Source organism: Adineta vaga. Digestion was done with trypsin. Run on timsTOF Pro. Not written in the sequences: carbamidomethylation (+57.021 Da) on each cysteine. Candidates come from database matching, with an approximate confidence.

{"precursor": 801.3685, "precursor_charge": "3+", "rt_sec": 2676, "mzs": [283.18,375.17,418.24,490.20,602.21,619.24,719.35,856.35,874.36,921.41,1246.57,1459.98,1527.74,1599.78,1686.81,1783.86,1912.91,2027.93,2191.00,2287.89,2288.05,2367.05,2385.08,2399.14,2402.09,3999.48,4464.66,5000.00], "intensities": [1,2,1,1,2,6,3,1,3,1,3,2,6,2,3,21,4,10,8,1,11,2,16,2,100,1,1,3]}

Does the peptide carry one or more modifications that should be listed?
No.

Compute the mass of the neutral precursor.
That works out to 2401.084 Da: (m/z − 1.00728) × 3.

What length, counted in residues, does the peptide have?
Residue count: 21.

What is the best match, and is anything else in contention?
NPYDEPSAPGKPEVSDWDKDR (99%)

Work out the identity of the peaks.
parent at 2402.09, y(16) at 1783.86, y(20) at 2288.05, y(18) at 2027.93, y(19) at 2191.00, b(5) at 619.24, y(17) at 1912.91, y(10) at 1246.57, y(5) at 719.35, y(15) at 1686.81, b(8) at 874.36, y(14) at 1599.78, b(5)-NH3 at 602.21, b(3) at 375.17, y(3) at 418.24, y(7) at 921.41, b(4) at 490.20, b(8)-H2O at 856.35, internal-PGK at 283.18

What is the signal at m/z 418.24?
At m/z 418.24: y(3), corresponding to the last 3 residues (KDR), charge 1+.